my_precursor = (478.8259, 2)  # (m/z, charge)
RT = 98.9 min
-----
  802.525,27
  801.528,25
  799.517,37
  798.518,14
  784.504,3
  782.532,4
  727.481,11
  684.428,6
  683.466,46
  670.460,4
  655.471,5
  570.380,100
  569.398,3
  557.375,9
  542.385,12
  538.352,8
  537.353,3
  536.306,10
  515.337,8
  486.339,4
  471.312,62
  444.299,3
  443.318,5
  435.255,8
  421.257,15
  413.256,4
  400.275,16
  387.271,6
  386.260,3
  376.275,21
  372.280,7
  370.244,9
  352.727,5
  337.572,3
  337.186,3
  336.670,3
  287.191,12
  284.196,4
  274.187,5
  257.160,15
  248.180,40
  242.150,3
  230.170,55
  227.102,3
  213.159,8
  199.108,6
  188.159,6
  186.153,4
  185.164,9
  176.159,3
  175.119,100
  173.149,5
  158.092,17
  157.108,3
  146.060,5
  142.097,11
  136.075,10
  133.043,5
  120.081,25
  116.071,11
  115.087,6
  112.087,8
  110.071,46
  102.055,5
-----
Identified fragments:
| m/z | ion |
|---|---|
| 175.119 | y1 |
| 274.187 | y2 |
| 387.271 | y3 |
| 486.339 | y4 |
| 557.375 | y5 |
| 670.460 | y6 |
| 287.191 | b1 |
| 400.275 | b2 |
| 471.312 | b3 |
| 570.380 | b4 |
| 683.466 | b5 |
| 782.532 | b6 |
| 157.108 | y1-H2O |
| 158.092 | y1-NH3 |
| 257.160 | y2-NH3 |
| 370.244 | y3-NH3 |
| 372.280 | a2 |
| 443.318 | a3 |
| 542.385 | a4 |
| 655.471 | a5 |
| 185.164 | int VL-CO |
| 213.159 | int VL |
| 284.196 | int LAV |
| 112.087 | immonium R-NH3 |
| 230.170 | cleaved tag |
Leading candidate: [TMT6plex]-GLAVLVR
Match confidence: 80%
Other possibilities: [TMT6plex]-GIAVLVR (15%)
Neutral mass: 955.637 Da

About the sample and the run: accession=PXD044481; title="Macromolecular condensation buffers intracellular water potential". Sample species: Mus musculus. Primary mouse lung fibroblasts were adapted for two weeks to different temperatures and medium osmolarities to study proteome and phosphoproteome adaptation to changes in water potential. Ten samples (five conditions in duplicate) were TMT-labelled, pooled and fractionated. Sample details: material: primary lung fibroblasts; tmt channels: control, hypoosmotic, hyperosmotic, low temperature, high temperature (duplicates) mixed in one run. enzyme=trypsin. Note that the data were acquired on Q Exactive with HCD fragmentation.